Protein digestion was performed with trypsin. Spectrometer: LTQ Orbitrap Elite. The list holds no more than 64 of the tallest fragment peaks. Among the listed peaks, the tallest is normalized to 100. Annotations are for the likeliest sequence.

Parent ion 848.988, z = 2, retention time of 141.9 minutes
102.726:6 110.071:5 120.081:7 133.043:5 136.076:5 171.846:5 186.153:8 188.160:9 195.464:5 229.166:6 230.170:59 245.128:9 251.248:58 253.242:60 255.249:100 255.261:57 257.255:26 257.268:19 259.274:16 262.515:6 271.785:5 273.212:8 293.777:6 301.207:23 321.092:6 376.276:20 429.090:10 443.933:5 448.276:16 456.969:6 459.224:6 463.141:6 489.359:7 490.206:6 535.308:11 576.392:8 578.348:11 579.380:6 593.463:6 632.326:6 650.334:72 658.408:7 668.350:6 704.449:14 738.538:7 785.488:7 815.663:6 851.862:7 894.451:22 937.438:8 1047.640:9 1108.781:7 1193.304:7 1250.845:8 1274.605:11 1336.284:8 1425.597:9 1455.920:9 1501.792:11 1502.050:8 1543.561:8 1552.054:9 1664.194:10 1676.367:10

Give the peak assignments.
- F immonium, 120.081
- tag ion, 230.170
- a_1, 273.212
- b_1, 301.207
- y_1, 376.276
- b_2, 448.276
- DPFV internal, 459.224
- y_2, 489.359
- b_3, 535.308
- y_3, 576.392
- b_4-H2O, 632.326
- b_4, 650.334
- y_4, 704.449
- b_6, 894.451
- y_7, 1047.640

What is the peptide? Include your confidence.
[TMT6plex]-AFSDPFVQSLK[TMT6plex] (secure, 99%)